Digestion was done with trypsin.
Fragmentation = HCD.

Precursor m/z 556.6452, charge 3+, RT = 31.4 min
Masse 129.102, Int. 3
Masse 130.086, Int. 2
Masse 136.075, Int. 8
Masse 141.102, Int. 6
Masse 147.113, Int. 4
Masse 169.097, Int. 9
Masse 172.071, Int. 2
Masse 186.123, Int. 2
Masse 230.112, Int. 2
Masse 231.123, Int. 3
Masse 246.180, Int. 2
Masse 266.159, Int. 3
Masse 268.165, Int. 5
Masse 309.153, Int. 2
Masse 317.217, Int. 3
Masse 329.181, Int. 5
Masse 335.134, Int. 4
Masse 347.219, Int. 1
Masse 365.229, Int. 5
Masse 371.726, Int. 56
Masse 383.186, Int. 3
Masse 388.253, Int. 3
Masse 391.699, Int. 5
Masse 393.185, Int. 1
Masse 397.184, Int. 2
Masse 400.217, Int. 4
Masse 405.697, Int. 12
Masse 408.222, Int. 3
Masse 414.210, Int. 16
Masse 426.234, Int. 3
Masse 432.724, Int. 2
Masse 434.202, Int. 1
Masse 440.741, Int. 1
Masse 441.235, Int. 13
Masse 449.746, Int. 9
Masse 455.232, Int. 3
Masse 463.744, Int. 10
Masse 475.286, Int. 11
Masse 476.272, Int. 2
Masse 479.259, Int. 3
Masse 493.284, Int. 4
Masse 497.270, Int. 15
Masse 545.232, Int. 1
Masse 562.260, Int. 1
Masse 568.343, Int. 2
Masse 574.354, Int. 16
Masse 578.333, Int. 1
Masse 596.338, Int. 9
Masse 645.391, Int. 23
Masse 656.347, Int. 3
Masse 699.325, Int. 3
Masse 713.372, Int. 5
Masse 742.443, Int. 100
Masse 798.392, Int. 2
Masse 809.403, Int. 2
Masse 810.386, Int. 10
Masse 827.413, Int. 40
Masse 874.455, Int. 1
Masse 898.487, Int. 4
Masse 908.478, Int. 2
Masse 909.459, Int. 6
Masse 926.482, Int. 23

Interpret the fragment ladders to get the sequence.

Converting the precursor at m/z 556.6452 (3+) to neutral mass gives 1666.914 Da.

y ladder from the C-terminus, baseline water + proton = 19.018:
y1 147.113: +128.095 = K
y2 246.180: +99.067 = V
y3 317.217: +71.037 = A
y4 388.253: +71.036 = A
y5 475.286: +87.033 = S
y6 574.354: +99.068 = V
y7 645.391: +71.037 = A
y8 742.443: +97.052 = P
How far from the last y ion to MH+? 925.48 = an open gap

The b series is read from the N-terminus and starts from a proton (1.007):
b2 266.159: +265.152 = a gap (could be H + K, in either order)
b3 365.229: +99.070 = V
b4 493.284: +128.055 = Q
b5 656.347: +163.063 = Y
b6 713.372: +57.025 = G
b7 827.413: +114.041 = N
b8 926.482: +99.069 = V

Reading, N- to C-terminus: (265.152 Da)VQYGNVPAVSAAVK (unresolved stretches are given as masses).

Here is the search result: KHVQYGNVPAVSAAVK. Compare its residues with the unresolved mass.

- KH: calculated 265.154, observed 265.152
Its calculated mass is 1666.915 Da, and the precursor gives 1666.914.

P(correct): 0.99
Fragment matches: 129.102 y1-H2O; 130.086 y1-NH3; 136.075 imm Y; 141.102 int. PA-CO; 147.113 y1; 169.097 int. PA; 172.071 int. GN; 230.112 int. SAA; 246.180 y2; 266.159 b2; 268.165 int. VPA; 317.217 y3; 329.181 int. AVSA; 335.134 int. YGN; 347.219 b3-H2O; 365.229 b3; 371.726 y8(2+); 388.253 y4; 405.697 b7-NH3(2+); 414.210 b7(2+); 426.234 int. PAVSA; 434.202 int. YGNV; 455.232 b8-NH3(2+); 463.744 b8(2+); 475.286 y5; 493.284 b4; 497.270 int. PAVSAA; 574.354 y6; 645.391 y7; 656.347 b5; 713.372 b6; 742.443 y8; 809.403 b7-H2O; 810.386 b7-NH3; 827.413 b7; 898.487 a8; 908.478 b8-H2O; 909.459 b8-NH3; 926.482 b8